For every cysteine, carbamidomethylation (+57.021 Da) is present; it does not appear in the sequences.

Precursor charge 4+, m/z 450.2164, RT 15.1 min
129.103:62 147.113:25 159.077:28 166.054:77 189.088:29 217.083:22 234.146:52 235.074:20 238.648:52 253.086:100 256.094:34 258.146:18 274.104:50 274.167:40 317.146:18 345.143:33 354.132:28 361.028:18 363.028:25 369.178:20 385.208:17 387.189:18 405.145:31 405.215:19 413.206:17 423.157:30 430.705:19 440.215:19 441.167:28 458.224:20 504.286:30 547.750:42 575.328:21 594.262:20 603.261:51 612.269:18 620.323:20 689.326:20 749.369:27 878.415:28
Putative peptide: FKEVAESEEEKEESK
ID confidence: 99%
Molecular formula: C76H120N18O32; Theoretical neutral mass: 1796.8316 Da; Precursor error: +2.7 ppm; Intensity explained: 35%; Bond coverage: 9 of 14; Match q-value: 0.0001; Precursor neutral mass: 1796.836 Da
Identified fragments:
129.103 62 y1-H2O
147.113 25 y1
159.077 28 ?
166.054 77 ?
189.088 29 ?
217.083 22 ?
234.146 52 y2
235.074 20 ?
238.648 52 ?
253.086 100 ?
256.094 34 ?
258.146 18 ?
274.104 50 ?
274.167 40 ?
317.146 18 ?
345.143 33 ?
354.132 28 ?
361.028 18 ?
363.028 25 ?
369.178 20 int EEK-H2O
385.208 17 ?
387.189 18 int EEK
405.145 31 ?
405.215 19 b3
413.206 17 ?
423.157 30 ?
430.705 19 y7-H2O²⁺
440.215 19 ?
441.167 28 ?
458.224 20 ?
504.286 30 b4
547.750 42 y9²⁺
575.328 21 ?
594.262 20 ?
603.261 51 y10-H2O²⁺
612.269 18 y10²⁺
620.323 20 y5
689.326 20 ?
749.369 27 y6
878.415 28 y7

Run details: Sample details: organism: Arabidopsis thaliana; strain: Columbia; material: submerged culture medium; genotype: wild type; medium: B5 liquid medium with 1% sucrose; extract: Lys-C/trypsin digest. The protease used was trypsin. Which instrument and fragmentation? Q Exactive and HCD.